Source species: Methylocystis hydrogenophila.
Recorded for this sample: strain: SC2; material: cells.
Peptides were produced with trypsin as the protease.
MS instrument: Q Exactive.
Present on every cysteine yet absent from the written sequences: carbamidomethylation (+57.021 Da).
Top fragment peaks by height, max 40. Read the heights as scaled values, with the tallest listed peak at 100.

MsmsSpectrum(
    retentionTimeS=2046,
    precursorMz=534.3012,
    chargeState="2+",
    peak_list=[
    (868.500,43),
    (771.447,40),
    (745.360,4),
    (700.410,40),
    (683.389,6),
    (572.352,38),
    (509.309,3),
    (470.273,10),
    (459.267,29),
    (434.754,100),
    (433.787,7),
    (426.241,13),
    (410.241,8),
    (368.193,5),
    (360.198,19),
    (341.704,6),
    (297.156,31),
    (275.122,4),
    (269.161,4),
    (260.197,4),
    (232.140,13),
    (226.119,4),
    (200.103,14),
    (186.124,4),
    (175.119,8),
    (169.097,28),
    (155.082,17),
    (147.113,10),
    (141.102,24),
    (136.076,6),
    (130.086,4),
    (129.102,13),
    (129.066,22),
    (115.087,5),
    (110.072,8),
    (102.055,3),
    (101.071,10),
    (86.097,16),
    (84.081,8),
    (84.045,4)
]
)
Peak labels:
m/z 175.119: y1
m/z 232.140: y2
m/z 360.198: y3
m/z 459.267: y4
m/z 572.352: y5
m/z 700.410: y6
m/z 771.447: y7
m/z 868.500: y8
m/z 434.754: y8++
m/z 470.273: y9++
m/z 129.066: b2
m/z 200.103: b3
m/z 297.156: b4
m/z 368.193: b5
m/z 683.389: y6-NH3
m/z 426.241: y8-NH3++
m/z 101.071: a2
m/z 269.161: a4
m/z 141.102: internal AP-CO
m/z 169.097: internal AP
m/z 226.119: internal GAP
m/z 410.241: internal PAQL
m/z 509.309: internal PAQLV
m/z 84.045: Q-NH3 immonium
m/z 86.097: L/I immonium
Leading candidate: AGAPAQLVQGR, probability 0.99
Modifications: none | Molecular formula: C45H78N16O14 | Calculated mass: 1066.5883 Da | Mass error: -0.5 ppm | Share of listed intensity explained: 84% | Bonds covered: 9 of 10 | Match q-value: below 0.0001 | Precursor neutral mass: 1066.588 Da | Order taken from the database: A1-G2